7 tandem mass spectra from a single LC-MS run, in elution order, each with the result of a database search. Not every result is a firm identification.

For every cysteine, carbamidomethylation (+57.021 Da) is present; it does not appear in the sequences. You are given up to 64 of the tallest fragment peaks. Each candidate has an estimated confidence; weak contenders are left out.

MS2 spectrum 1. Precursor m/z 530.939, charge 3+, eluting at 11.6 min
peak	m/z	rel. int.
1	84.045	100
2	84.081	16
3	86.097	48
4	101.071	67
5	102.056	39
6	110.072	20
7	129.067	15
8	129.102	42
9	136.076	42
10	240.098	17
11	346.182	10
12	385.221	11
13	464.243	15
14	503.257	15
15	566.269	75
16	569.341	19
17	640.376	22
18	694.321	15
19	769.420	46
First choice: IVRAEAEQQGYNGR
Posterior probability: 90%
Peak identities:
84.05 → E-18 immonium
86.10 → L/I immonium
101.07 → Q immonium
102.06 → E immonium
136.08 → Y immonium
346.18 → y3
566.27 → y5
569.34 → b5
640.38 → b6
694.32 → y6
769.42 → b7

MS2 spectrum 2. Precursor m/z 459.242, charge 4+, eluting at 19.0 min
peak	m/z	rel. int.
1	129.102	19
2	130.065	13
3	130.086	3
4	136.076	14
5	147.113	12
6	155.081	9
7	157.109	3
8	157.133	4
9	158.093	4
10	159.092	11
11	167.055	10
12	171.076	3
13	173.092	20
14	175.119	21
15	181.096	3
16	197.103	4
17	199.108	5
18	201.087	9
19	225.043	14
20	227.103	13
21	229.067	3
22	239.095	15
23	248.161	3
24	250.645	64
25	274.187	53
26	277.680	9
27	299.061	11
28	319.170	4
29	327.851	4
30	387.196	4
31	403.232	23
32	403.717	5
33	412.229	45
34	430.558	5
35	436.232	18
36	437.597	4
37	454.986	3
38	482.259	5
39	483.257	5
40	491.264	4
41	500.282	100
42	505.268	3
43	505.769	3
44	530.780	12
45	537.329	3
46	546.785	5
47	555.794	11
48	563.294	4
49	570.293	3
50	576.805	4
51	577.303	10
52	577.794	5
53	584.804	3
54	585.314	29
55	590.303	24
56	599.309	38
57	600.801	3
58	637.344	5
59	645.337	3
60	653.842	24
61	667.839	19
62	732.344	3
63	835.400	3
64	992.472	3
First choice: RGLARPGDWTSHPEVR
Posterior probability: 99%
Peak identities:
155.08 → internal PG
157.11 → y1-18
158.09 → y1-17
159.09 → W immonium
175.12 → y1
197.10 → b2-17
199.11 → internal PE-28
227.10 → internal PE
250.65 → y4^2
274.19 → y2
277.68 → b5^2
319.17 → y5^2
403.23 → y3
403.72 → b8-17^2
412.23 → b8^2
454.99 → prec-17^4
483.26 → y4-17
500.28 → y4
505.27 → b9^2
505.77 → b9^2 M+1
537.33 → b5-17
546.79 → b10-18^2
555.79 → b10^2
590.30 → b11-18^2
599.31 → b11^2
637.34 → y5
667.84 → b12^2

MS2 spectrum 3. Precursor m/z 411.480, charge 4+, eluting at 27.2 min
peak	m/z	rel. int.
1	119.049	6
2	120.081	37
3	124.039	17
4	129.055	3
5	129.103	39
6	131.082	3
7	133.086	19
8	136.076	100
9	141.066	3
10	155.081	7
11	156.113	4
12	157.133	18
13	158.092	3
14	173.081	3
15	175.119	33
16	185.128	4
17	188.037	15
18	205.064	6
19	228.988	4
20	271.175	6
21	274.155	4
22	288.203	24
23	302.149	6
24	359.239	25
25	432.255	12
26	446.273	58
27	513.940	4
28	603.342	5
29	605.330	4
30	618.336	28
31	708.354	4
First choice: KYLAEKPGFYSAIR
Posterior probability: 90%
Peak identities:
120.08 → F immonium
136.08 → Y immonium
155.08 → internal PG
157.13 → internal LA-28
158.09 → y1-17
175.12 → y1
185.13 → internal LA
271.18 → y2-17
274.16 → b2-18
288.20 → y2
302.15 → internal PGF
359.24 → y3
446.27 → y4
605.33 → b5

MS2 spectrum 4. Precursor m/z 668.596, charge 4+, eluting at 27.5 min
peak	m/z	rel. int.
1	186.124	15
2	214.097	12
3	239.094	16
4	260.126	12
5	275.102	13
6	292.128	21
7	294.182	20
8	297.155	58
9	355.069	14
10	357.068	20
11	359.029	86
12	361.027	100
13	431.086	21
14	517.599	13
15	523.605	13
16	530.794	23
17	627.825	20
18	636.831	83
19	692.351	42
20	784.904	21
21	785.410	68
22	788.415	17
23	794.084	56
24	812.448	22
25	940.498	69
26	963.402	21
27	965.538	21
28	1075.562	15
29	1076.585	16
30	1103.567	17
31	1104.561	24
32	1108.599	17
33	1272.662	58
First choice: YQGIRPAPGYPAQPDHTEKGTLFK
Posterior probability: 90%
Peak identities:
186.12 → internal KG
275.10 → b2-17
292.13 → b2
294.18 → y2
297.16 → internal PAQ
523.61 → y14^3
530.79 → y9^2
627.83 → b12-17^2
636.83 → y11^2
692.35 → y12-17^2
784.90 → y14^2
794.08 → y22^3
940.50 → b9
1075.56 → a10
1103.57 → b10
1272.66 → y11

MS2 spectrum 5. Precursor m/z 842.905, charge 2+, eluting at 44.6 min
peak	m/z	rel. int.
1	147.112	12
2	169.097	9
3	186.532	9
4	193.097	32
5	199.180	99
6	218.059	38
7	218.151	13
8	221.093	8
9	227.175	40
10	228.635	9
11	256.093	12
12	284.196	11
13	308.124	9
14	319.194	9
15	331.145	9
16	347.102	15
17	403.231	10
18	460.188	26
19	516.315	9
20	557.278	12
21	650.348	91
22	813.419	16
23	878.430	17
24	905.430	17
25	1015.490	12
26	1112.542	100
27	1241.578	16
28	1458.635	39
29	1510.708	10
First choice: IIGCEPAMYPSFTAK
Posterior probability: 99%
Peak identities:
147.11 → y1
169.10 → internal PA
199.18 → a2
218.06 → internal GC
218.15 → y2
227.18 → b2
284.20 → b3
319.19 → y3
331.15 → internal IGC
347.10 → internal GCE
460.19 → internal IGCE
650.35 → y6
813.42 → y7
1015.49 → y9
1112.54 → y10
1241.58 → y11
1458.64 → y13

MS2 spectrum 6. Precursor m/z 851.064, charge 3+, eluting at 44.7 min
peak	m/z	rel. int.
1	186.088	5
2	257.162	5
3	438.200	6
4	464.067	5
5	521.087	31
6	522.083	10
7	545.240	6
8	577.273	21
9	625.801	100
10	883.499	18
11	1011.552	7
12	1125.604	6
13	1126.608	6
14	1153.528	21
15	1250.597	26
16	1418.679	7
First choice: AGGVYNLVDDEPAPPQDVMEHAAR
Posterior probability: 60%
Peak identities:
186.09 → b3
438.20 → internal PPQD
545.24 → b6-17
577.27 → y10^2
625.80 → y11^2
1153.53 → y10
1250.60 → y11
1418.68 → y13

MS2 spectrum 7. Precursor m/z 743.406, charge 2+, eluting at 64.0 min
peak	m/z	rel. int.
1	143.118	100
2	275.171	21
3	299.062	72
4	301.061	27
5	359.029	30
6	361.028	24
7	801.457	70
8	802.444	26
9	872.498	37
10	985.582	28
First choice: GLSDGALAWIVQGAK
Posterior probability: 90%
Peak identities:
143.12 → a2
275.17 → y3
801.46 → y7
872.50 → y8
985.58 → y9

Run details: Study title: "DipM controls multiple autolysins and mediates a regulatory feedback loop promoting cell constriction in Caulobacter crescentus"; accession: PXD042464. The biological material was derived from Caulobacter vibrioides. Conditions of this sample: strain: NA1000 derivative; material: cells; extract: anti-FLAG co-immunoprecipitation after formaldehyde crosslinking. Proteins were subjected to digestion with trypsin. Instrument used: Q Exactive Plus. Fragmentation used: HCD.